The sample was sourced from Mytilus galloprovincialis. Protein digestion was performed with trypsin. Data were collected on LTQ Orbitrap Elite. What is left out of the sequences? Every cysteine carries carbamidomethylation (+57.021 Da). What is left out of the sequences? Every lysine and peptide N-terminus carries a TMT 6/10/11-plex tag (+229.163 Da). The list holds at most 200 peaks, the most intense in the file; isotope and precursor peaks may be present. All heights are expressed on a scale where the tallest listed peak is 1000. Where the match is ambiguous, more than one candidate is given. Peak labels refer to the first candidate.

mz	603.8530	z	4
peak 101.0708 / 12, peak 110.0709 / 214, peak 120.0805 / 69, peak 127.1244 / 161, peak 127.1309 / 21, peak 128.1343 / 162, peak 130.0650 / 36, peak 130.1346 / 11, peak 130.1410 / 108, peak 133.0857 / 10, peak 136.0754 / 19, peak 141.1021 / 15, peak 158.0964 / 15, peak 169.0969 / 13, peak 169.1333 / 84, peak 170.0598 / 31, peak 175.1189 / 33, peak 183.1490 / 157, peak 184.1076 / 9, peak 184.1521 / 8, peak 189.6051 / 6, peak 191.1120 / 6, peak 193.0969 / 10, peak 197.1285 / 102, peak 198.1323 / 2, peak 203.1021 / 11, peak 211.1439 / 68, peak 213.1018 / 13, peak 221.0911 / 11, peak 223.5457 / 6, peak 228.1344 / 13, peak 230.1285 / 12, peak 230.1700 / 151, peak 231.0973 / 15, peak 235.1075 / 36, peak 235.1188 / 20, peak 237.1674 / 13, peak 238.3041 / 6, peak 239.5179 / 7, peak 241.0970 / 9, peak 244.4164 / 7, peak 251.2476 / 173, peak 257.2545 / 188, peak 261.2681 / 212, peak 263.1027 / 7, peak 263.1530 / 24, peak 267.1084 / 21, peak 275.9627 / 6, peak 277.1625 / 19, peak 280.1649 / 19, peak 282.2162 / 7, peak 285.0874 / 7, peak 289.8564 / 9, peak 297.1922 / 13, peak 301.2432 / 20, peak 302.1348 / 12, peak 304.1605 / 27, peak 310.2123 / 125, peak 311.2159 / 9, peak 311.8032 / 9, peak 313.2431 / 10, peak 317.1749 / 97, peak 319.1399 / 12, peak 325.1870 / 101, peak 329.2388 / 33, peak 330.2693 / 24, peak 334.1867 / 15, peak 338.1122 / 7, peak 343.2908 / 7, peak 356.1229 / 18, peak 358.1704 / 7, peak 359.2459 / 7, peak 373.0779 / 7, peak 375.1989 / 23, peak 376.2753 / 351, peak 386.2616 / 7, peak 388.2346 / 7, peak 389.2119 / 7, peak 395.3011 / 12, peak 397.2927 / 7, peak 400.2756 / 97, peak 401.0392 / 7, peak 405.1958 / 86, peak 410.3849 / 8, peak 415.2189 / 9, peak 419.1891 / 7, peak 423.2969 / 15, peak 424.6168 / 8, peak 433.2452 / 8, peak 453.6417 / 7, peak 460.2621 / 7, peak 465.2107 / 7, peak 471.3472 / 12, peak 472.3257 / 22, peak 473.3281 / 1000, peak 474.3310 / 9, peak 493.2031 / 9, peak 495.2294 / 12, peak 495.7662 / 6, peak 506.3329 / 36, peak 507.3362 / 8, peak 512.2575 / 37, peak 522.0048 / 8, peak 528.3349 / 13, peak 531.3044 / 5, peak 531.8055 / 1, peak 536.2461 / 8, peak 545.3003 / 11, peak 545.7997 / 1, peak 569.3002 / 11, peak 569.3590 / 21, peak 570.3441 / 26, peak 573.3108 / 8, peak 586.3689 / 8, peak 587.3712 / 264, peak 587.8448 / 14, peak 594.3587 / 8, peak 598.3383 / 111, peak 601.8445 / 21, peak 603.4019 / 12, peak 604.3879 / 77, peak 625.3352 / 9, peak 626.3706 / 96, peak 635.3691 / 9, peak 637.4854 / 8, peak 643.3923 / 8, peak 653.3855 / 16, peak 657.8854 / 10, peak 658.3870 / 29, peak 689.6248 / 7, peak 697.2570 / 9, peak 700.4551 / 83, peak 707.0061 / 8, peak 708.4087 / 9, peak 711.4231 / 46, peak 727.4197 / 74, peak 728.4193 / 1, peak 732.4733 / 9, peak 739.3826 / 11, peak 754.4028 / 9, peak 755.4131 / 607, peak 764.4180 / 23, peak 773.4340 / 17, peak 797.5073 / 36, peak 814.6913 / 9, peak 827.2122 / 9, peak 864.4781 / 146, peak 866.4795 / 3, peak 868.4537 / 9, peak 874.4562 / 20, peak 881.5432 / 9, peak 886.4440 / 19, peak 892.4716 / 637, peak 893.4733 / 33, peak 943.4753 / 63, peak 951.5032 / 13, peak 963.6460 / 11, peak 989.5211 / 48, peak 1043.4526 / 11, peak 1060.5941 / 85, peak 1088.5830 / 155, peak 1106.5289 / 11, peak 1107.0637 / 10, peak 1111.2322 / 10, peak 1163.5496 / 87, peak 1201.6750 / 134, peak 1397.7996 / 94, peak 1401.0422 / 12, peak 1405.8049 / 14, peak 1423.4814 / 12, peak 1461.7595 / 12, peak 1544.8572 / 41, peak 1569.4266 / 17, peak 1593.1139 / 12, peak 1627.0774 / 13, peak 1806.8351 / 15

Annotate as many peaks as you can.
y1 376.28, y2 473.33, y2^2+ 237.17, y3 587.37, y4 700.46, y5 797.51, b1 329.24, b2 400.28, b4 626.37, b5 755.41, b6 892.47, b7 989.52, b8 1088.58, b9 1201.68, b10^2+ 657.89, b11^2+ 708.41, b12 1544.86, y1-17 359.25, y3-18 569.36, y3-17 570.34, b6-18 874.46, b11-18 1397.80, a1 301.24, a5 727.42, a6 864.48, a8 1060.59, AP-28 internal 141.10, AP internal 169.10, PV-28 internal 169.13, PL-28 internal 183.15, PV internal 197.13, TE-28 internal 203.10, PL internal 211.14, LN internal 228.13, TE internal 231.10, HP internal 235.12, EH internal 267.11, TEA internal 302.13, PVL internal 310.21, PLN internal 325.19, HPV internal 334.19, LTEA internal 415.22, PVLL internal 423.30, PEEH internal 493.20, PVLLTE internal 653.39, immonium H 110.07, tag ion 230.17, reporter ion 127.12, reporter ion 127.13, reporter ion 128.13, reporter ion 130.13, reporter ion 130.14, PL-28 internal iso1 184.15, PV internal iso1 198.13, PVL internal iso1 311.22, y2 iso1 474.33, a5 iso1 728.42, b6 iso1 893.47

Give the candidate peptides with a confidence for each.
VAPEEHPVLLTEAPLNPK (0.99)

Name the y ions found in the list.
y1, y2, y3, y4 and y5.

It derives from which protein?
Actin (MGAL_10B092169A, A0A8B6GYR0), residues 97 to 114 (not unique: other genes encoding it, 11).